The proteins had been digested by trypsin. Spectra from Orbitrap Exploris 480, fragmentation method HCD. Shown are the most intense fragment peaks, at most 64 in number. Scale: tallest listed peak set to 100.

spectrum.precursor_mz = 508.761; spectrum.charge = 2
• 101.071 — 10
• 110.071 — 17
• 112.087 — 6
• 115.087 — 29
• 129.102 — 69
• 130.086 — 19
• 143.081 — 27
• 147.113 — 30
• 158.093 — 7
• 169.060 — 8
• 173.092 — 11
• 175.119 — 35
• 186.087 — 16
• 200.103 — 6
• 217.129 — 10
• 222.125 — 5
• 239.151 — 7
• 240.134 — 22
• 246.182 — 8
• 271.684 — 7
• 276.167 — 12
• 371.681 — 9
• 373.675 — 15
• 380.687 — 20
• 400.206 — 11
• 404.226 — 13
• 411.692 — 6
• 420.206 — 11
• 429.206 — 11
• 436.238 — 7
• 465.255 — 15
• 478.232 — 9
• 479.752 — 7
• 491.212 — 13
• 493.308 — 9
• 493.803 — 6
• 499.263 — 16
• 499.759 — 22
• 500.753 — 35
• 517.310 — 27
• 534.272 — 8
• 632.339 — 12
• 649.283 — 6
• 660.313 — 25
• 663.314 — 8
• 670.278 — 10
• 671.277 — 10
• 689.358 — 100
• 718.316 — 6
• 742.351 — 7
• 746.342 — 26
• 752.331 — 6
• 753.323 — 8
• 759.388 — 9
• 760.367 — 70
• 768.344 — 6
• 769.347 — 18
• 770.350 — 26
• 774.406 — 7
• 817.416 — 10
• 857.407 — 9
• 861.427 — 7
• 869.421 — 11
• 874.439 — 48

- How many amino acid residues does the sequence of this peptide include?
  Length: 10 residues.

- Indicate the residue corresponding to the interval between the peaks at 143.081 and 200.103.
  The spacing comes out at 57.022. That corresponds to glycine (G), residue mass 57.021.

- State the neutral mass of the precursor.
  1015.507 Da, which is the difference m/z − 1.00728 multiplied by 2.

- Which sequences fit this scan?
  AAGQGDLQTR
Assignment confidence: 99%

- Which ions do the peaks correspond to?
  y1: 175.119
y2: 276.167
y3: 404.226
y4: 517.310
y5: 632.339
y6: 689.358
y7: 817.416
y8: 874.439
b2: 143.081
b3: 200.103
y1-NH3: 158.093
y7-H2O++: 400.206
y8-NH3: 857.407
y8-NH3++: 429.206
a2: 115.087
p-H2O++: 499.759
Q immonium: 101.071
R-NH3 immonium: 112.087

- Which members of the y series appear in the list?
  y1, y2, y3, y4, y5, y6, y7 and y8.

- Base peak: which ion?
  m/z 689.358 is y6: the last 6 residues (GDLQTR), charge 1+.